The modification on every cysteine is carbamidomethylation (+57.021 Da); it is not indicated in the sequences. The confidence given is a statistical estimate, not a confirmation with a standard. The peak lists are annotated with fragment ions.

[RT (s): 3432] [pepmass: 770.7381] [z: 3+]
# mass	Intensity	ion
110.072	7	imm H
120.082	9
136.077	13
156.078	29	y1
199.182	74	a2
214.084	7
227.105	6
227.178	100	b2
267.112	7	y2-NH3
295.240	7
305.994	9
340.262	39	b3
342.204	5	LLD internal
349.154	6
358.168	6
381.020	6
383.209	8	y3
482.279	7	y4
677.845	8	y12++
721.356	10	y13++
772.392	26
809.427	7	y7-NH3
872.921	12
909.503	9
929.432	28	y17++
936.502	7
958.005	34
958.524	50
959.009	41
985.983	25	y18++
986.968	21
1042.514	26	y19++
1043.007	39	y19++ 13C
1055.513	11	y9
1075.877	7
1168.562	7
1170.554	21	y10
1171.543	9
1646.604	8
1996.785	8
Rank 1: ILLLDEATSALDNDSEKVVQH
Estimated probability: 99%
Mods: none; Formula: C99H164N26O37; From protein: ATP-binding cassette sub-family B member 5 (ABCB5, Q2M3G0); Protein's organism: Homo sapiens

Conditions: The sample was obtained from Homo sapiens. The fragmentation method was HCD.